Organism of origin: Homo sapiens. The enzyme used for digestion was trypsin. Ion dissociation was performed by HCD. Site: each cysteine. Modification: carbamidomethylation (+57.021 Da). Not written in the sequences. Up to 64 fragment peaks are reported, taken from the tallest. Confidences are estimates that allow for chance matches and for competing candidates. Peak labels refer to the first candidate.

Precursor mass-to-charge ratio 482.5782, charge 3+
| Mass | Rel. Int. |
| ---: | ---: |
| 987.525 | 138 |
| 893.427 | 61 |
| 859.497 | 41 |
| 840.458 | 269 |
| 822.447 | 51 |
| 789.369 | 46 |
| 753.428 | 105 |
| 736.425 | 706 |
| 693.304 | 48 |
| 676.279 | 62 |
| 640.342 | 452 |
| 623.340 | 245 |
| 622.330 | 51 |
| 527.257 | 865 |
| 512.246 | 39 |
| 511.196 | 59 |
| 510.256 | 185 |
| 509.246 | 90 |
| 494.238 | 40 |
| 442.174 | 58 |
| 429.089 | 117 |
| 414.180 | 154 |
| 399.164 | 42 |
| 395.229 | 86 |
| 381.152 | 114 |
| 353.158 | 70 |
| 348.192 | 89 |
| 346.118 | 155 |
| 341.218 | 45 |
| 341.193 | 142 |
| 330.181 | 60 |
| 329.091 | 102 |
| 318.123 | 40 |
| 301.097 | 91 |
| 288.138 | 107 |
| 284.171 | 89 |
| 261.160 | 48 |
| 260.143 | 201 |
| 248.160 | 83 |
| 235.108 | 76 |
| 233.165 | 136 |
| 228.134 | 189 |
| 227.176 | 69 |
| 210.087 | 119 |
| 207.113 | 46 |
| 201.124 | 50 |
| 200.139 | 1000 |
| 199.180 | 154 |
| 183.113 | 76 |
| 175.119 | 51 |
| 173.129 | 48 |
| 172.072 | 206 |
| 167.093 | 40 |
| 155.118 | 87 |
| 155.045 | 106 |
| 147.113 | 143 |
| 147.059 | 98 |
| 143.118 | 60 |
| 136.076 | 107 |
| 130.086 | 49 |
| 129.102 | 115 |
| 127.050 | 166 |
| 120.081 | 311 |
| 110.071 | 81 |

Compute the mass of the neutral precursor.
1444.713 Da, i.e. (m/z − 1.00728) × 3.

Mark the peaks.
527.26 -> y5, 640.34 -> y6, 120.08 -> immonium F, 840.46 -> y8, 346.12 -> b3, 147.11 -> y1, 341.19 -> y3, 987.53 -> y9, 129.10 -> y1-H2O, 381.15 -> internal-GEGH, 753.43 -> y7, 329.09 -> b3-NH3, 509.25 -> y5-H2O, 284.17 -> y2, 348.19 -> internal-LFS, 110.07 -> immonium H, 676.28 -> b6-NH3, 330.18 -> internal-LFS-H2O, 442.17 -> b4-NH3, 622.33 -> y6-H2O, 822.45 -> y8-H2O, 130.09 -> y1-NH3, 693.30 -> b6, 318.12 -> a3

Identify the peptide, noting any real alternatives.
(+43.01)-GNMLFSLIGEGHK
Match probability: 99%

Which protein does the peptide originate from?
NHL repeat-containing protein 2 (NHLRC2, Q8NBF2), residues 172 to 184.

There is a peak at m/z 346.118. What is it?
The peak at m/z 346.118 belongs to b3, i.e. the first 3 residues (GNM), charge 1+.